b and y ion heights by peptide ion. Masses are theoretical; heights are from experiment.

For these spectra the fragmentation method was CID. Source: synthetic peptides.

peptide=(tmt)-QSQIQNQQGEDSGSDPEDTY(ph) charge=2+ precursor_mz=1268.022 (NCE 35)
363.10 = 3.0 = y2+
445.26 = 3.0 = b2+
478.12 = 5.0 = y3+
573.32 = 17.0 = b3+
686.40 = 61.0 = b4+
704.22 = 100.0 = y5+
814.46 = 39.0 = b5+
819.24 = 29.0 = y6+
906.28 = 4.0 = y7+
928.50 = 32.0 = b6+
963.30 = 27.0 = y8+
1050.33 = 33.0 = y9+
1056.56 = 52.0 = b7+
1165.36 = 44.0 = y10+
1184.62 = 99.0 = b8+
1241.64 = 31.0 = b9+
1294.40 = 5.0 = y11+
1351.42 = 51.0 = y12+
1370.69 = 58.0 = b10+
1479.48 = 15.0 = y13+
1485.71 = 36.0 = b11+
1572.75 = 41.0 = b12+
1607.54 = 16.0 = y14+
1629.77 = 15.0 = b13+
1716.80 = 34.0 = b14+
1721.58 = 25.0 = y15+
1831.83 = 88.0 = b15+
1849.64 = 12.0 = y16+
1962.72 = 5.0 = y17+

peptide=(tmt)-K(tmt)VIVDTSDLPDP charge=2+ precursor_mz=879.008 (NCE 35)
328.15 = 4.0 = y3+
441.23 = 2.0 = y4+
557.87 = 2.0 = b6++
587.43 = 2.0 = b1+
601.38 = 2.0 = b7++
658.89 = 55.0 = b8++
686.50 = 2.0 = b2+
715.44 = 60.0 = b9++
744.34 = 2.0 = y7+
763.96 = 4.0 = b10++
799.58 = 3.0 = b3+
821.48 = 100.0 = b11++
859.37 = 1.0 = y8+
898.65 = 2.0 = b4+
1013.68 = 5.0 = b5+
1114.72 = 1.0 = b6+
1316.78 = 5.0 = b8+
1429.87 = 17.0 = b9+

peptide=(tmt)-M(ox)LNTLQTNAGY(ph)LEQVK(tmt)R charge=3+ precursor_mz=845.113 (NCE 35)
377.21 = 1.0 = b1+
380.26 = 4.0 = y4++
501.32 = 2.0 = y6++
532.38 = 1.0 = y2+
604.33 = 1.0 = b3+
651.34 = 3.0 = y8++
686.86 = 2.0 = y9++
705.38 = 1.0 = b4+
743.88 = 3.0 = y10++
759.50 = 1.0 = y4+
794.41 = 6.0 = y11++
818.46 = 100.0 = b5+
888.55 = 1.0 = y5+
914.98 = 2.0 = y13++
946.52 = 2.0 = b6+
965.50 = 3.0 = y14++
1001.63 = 1.0 = y6+
1022.52 = 3.0 = y15++
1079.07 = 4.0 = y16++
1161.61 = 1.0 = b8+
1180.11 = 5.0 = b16++

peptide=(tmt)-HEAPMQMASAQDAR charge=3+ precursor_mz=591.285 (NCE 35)
246.16 = 16.0 = y2+
248.64 = 2.0 = b2++
284.16 = 2.0 = b3++
332.68 = 12.0 = b4++
359.68 = 2.0 = y7++
361.18 = 6.0 = y3+
367.23 = 2.0 = b1+
398.20 = 7.0 = b5++
425.20 = 4.0 = y8++
462.23 = 86.0 = b6++
489.24 = 28.0 = y4+
496.27 = 5.0 = b2+
527.75 = 100.0 = b7++
554.75 = 5.0 = y10++
560.28 = 27.0 = y5+
563.27 = 93.0 = b8++
567.31 = 61.0 = b3+
603.27 = 23.0 = y11++
606.79 = 12.0 = b9++
638.79 = 3.0 = y12++
642.31 = 3.0 = b10++
647.31 = 71.0 = y6+
664.36 = 1.0 = b4+
706.34 = 8.0 = b11++
718.35 = 56.0 = y7+
763.85 = 29.0 = b12++
795.40 = 15.0 = b5+
799.37 = 5.0 = b13++
849.39 = 32.0 = y8+
923.46 = 8.0 = b6+
977.45 = 7.0 = y9+
1054.50 = 2.0 = b7+
1108.49 = 1.0 = y10+

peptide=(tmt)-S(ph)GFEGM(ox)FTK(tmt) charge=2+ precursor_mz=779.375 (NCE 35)
376.28 = 1.0 = y1+
397.17 = 1.0 = b1+
624.39 = 1.0 = y3+
730.30 = 100.0 = b4+
828.45 = 2.0 = y5+
1161.58 = 2.0 = y8+

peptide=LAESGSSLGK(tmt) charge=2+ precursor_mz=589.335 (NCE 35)
185.13 = 2.0 = b2+
314.17 = 4.0 = b3+
360.73 = 2.0 = y5++
376.28 = 20.0 = y1+
389.24 = 2.0 = y6++
401.20 = 5.0 = b4+
432.75 = 6.0 = y7++
433.30 = 100.0 = y2+
458.22 = 4.0 = b5+
497.27 = 12.0 = y8++
532.79 = 4.0 = y9++
545.26 = 13.0 = b6+
546.38 = 34.0 = y3+
632.29 = 7.0 = b7+
633.41 = 19.0 = y4+
720.45 = 13.0 = y5+
745.37 = 27.0 = b8+
777.47 = 12.0 = y6+
802.39 = 19.0 = b9+
864.50 = 12.0 = y7+
993.54 = 2.0 = y8+

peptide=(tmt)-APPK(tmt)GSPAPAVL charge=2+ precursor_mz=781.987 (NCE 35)
301.21 = 12.0 = b1+
302.21 = 1.0 = y3+
399.26 = 6.0 = y4+
498.82 = 6.0 = b6++
567.35 = 4.0 = y6+
582.86 = 47.0 = b8++
631.39 = 32.0 = b9++
666.91 = 66.0 = b10++
716.44 = 100.0 = b11++
852.57 = 2.0 = b4+
909.59 = 1.0 = b5+
996.62 = 8.0 = b6+
1164.71 = 12.0 = b8+
1165.71 = 7.0 = y10+
1261.77 = 1.0 = b9+
1262.77 = 29.0 = y11+

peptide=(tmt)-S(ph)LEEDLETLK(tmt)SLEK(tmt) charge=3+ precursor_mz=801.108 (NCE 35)
376.28 = 13.0 = y1+
397.17 = 1.0 = b1+
505.32 = 4.0 = y2+
531.85 = 2.0 = y5++
588.39 = 3.0 = y6++
618.40 = 2.0 = y3+
639.30 = 9.0 = b3+
703.44 = 5.0 = y8++
705.43 = 6.0 = y4+
759.98 = 14.0 = y9++
768.34 = 100.0 = b4+
817.49 = 4.0 = y10++
848.94 = 2.0 = b10++
882.01 = 4.0 = y11++
883.36 = 5.0 = b5+
946.54 = 5.0 = y12++
1003.08 = 9.0 = y13++
1013.52 = 3.0 = b13++
1062.69 = 2.0 = y5+
1125.49 = 2.0 = b7+
1226.54 = 2.0 = b8+

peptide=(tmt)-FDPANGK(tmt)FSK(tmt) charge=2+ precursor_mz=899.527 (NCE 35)
376.28 = 8.0 = y1+
377.24 = 5.0 = b1+
463.31 = 9.0 = y2+
492.27 = 55.0 = b2+
512.83 = 12.0 = y5++
569.85 = 4.0 = y6++
589.32 = 1.0 = b3+
605.37 = 2.0 = y7++
610.38 = 5.0 = y3+
653.90 = 100.0 = y8++
660.36 = 1.0 = b4+
668.38 = 2.0 = b8++
711.41 = 5.0 = y9++
711.89 = 5.0 = b9++
774.40 = 4.0 = b5+
831.42 = 2.0 = b6+
967.63 = 1.0 = y4+
1024.66 = 24.0 = y5+
1138.70 = 2.0 = y6+
1188.68 = 2.0 = b7+
1209.74 = 1.0 = y7+
1306.79 = 50.0 = y8+
1335.75 = 6.0 = b8+
1421.82 = 7.0 = y9+
1422.78 = 7.0 = b9+

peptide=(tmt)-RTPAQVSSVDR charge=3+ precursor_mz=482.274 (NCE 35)
175.12 = 14.0 = y1+
244.16 = 2.0 = b2++
328.21 = 2.0 = b4++
386.27 = 2.0 = b1+
389.21 = 2.0 = y3+
392.24 = 4.0 = b5++
395.71 = 1.0 = y7++
431.22 = 2.0 = y8++
441.77 = 5.0 = b6++
476.25 = 10.0 = y4+
528.80 = 6.0 = b8++
530.28 = 1.0 = y10++
563.28 = 11.0 = y5+
578.34 = 6.0 = b9++
584.37 = 1.0 = b3+
635.85 = 100.0 = b10++
662.35 = 4.0 = y6+
790.41 = 2.0 = y7+

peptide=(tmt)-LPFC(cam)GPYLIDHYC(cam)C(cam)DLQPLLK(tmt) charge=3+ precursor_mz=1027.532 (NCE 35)
343.25 = 10.0 = b1+
376.28 = 18.0 = y1+
489.36 = 15.0 = y2+
587.38 = 4.0 = b3+
602.44 = 7.0 = y3+
699.50 = 97.0 = y4+
747.41 = 4.0 = b4+
771.90 = 12.0 = b11++
804.43 = 10.0 = b5+
827.56 = 13.0 = y5+
838.43 = 21.0 = y11++
853.43 = 17.0 = b12++
895.94 = 9.0 = y12++
901.48 = 3.0 = b6+
933.45 = 14.0 = b13++
940.64 = 26.0 = y6+
952.48 = 5.0 = y13++
1009.03 = 6.0 = y14++
1013.46 = 4.0 = b14++
1055.67 = 9.0 = y7+
1064.54 = 6.0 = b7+
1070.98 = 62.0 = b15++
1127.52 = 30.0 = b16++
1139.08 = 2.0 = y16++
1167.59 = 4.0 = y17++
1177.63 = 19.0 = b8+
1191.55 = 100.0 = b17++
1215.70 = 8.0 = y8+
1240.08 = 1.0 = b18++
1290.71 = 17.0 = b9+
1296.62 = 6.0 = b19++
1353.16 = 10.0 = b20++
1369.67 = 19.0 = y20++
1375.73 = 21.0 = y9+
1405.74 = 25.0 = b10+
1538.79 = 9.0 = y10+
1542.80 = 5.0 = b11+
1675.85 = 2.0 = y11+
1790.88 = 3.0 = y12+
1903.96 = 1.0 = y13+

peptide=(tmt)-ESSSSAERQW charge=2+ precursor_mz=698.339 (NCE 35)
333.16 = 2.0 = y2+
359.21 = 22.0 = b1+
446.24 = 9.0 = b2+
489.26 = 28.0 = y3+
519.24 = 18.0 = y9++
532.26 = 100.0 = b8++
533.28 = 39.0 = b3+
596.29 = 36.0 = b9++
618.30 = 3.0 = y4+
620.31 = 13.0 = b4+
707.34 = 12.0 = b5+
776.37 = 4.0 = y6+
778.38 = 22.0 = b6+
863.40 = 5.0 = y7+
907.42 = 35.0 = b7+
950.43 = 6.0 = y8+
1037.46 = 12.0 = y9+
1063.52 = 2.0 = b8+